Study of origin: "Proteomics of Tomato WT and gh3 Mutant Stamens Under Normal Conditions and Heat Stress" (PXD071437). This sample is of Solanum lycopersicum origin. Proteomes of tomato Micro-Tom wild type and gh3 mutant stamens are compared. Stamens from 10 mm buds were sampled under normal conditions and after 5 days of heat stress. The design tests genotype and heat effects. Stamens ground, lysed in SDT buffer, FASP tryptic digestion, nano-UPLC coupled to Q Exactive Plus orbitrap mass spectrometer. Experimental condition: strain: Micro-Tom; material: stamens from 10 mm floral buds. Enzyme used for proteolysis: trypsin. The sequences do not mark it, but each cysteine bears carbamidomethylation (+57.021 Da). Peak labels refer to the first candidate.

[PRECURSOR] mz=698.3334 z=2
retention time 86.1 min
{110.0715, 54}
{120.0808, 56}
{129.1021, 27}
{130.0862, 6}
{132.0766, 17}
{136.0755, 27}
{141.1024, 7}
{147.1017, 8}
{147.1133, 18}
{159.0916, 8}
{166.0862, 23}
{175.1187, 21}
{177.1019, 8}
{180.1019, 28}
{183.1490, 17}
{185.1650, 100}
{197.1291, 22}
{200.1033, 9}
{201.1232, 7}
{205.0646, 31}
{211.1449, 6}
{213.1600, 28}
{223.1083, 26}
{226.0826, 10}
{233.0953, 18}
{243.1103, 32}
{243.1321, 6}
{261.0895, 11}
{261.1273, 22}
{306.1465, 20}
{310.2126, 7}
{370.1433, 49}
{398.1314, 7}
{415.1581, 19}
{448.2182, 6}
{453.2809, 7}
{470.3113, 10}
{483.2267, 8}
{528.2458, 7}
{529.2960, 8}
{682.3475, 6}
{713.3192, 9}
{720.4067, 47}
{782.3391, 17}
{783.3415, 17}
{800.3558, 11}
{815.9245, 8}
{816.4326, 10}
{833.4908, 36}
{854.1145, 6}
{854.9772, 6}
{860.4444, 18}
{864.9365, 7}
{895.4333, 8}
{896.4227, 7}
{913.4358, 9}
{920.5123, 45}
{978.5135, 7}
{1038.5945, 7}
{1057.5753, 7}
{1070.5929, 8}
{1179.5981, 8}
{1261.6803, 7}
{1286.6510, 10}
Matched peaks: {"F immonium": 120.0808, "y1": 166.0862, "y2": 223.1083, "b2-NH3": 226.0826, "b2": 243.1103, "y3-CH4SO": 306.1465, "y3": 370.1433, "b4-NH3": 398.1314, "b4": 415.1581, "y4": 483.2267, "b5": 528.2458, "b7": 713.3192, "b8-H2O": 782.3391, "b8": 800.3558, "b9-H2O": 895.4333, "b9-NH3": 896.4227, "b9": 913.4358}
Putative peptide: NQGDINASLLM(+15.99)GF
Confidence: near certain, 99%
Next best: nothing close
Monoisotopic mass: 1394.6500 Da | Matched intensity: 28% | Residues whose order the peaks leave open: N1-Q2, G3-D4, N6-A7